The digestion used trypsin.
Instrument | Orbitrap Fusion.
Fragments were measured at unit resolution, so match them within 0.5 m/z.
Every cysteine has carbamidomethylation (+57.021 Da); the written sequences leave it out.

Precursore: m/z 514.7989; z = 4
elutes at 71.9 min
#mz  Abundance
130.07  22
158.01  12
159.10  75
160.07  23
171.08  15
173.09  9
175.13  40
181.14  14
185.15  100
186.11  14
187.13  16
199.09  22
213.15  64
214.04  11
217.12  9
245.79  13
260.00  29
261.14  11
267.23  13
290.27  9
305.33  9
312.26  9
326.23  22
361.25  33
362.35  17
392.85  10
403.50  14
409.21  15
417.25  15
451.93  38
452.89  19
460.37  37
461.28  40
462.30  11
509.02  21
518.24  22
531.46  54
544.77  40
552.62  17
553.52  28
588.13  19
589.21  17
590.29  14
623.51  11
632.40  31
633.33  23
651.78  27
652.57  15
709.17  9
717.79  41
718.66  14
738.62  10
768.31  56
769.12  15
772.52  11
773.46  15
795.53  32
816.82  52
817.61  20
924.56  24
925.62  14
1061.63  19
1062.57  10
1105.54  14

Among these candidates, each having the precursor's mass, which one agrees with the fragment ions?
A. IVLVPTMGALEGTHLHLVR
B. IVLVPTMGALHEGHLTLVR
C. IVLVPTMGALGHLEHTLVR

B. Count of matched b and y ions: 12 for A, 16 for B and 13 for C.

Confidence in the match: very strong, 99%
Ion assignments:
175.13: y1
185.15: a2
213.15: b2
326.23: b3
531.46: y9++
544.77: y15+++
588.13: y10++
623.51: y11++ or b6
651.78: y12++
717.79: y13++
768.31: y14++
795.53: y7
816.82: y15++
924.56: y8
925.62: y8 isotope
1061.63: y9
1062.57: y9 isotope